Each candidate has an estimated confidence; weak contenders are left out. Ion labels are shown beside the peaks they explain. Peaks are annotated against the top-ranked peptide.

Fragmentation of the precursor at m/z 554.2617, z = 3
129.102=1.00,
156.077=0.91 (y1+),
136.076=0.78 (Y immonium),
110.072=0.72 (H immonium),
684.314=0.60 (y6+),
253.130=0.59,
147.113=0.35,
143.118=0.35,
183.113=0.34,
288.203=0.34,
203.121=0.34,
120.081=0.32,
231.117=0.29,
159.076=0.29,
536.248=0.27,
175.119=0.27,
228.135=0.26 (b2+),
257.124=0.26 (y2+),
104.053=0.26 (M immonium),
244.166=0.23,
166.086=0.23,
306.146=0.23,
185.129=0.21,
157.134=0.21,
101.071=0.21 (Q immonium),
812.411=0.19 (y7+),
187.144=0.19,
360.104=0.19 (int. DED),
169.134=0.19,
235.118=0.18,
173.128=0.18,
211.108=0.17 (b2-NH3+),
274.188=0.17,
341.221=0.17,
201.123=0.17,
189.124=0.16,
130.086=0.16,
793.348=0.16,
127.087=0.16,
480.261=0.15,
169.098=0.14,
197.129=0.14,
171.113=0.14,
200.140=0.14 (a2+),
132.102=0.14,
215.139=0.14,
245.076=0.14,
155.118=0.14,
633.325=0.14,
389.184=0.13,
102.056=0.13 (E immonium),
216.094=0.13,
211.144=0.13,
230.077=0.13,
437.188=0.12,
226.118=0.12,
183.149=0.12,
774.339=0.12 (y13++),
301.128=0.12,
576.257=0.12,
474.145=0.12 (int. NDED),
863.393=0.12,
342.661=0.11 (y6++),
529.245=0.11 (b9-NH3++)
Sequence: LNDEDYVKPAMQTH (favoured)
Neutral mass: 1659.763 Da

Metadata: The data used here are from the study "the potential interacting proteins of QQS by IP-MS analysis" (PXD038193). The sample derives from Arabidopsis thaliana. Sample conditions: material: anthers; time: flower stage 12-15; genotype: QQS overexpression (35S:QQS-GFP); extract: anti-GFP immunoprecipitation. The digest was prepared with trypsin. The measurements used LTQ as the mass spectrometer and HCD for fragmentation.